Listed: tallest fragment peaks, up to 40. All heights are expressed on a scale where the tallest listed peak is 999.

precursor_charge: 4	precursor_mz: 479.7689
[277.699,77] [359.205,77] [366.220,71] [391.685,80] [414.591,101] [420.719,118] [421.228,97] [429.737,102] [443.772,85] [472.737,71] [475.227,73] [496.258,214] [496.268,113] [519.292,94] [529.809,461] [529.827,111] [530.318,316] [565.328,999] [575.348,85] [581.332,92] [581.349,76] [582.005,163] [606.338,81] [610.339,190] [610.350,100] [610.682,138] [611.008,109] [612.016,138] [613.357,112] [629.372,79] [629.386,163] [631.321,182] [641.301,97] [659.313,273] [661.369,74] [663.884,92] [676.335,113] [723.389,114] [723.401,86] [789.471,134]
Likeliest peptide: SSGRSPSKAVAARAAGSTVR
Assignment confidence: 0.90
Molecular formula: C77H138N30O27; Calculated monoisotopic mass: 1915.0348 Da; Cleavages seen: 8 of 19; Taxon: Mus musculus; Order taken from the database: G3-S5, P6-S7, V10-R13, G16-R20
Assignments:
| m/z | ion |
|---|---|
| 565.33 | y12(2+) |
| 529.81 | y11(2+) |
| 659.31 | b7 |
| 610.34 | y19(3+) |
| 631.32 | a7 |
| 420.72 | b9-H2O(2+) |
| 641.30 | b7-H2O |
| 519.29 | y5 |
| 581.33 | y18(3+) |
| 663.88 | y14-H2O(2+) |
| 629.37 | y13(2+) |
| 661.37 | y7 |
| 475.23 | b5 |

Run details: Organism of origin: Mus musculus. The peptides were not produced by a protease digestion step. Instrument = timsTOF HT.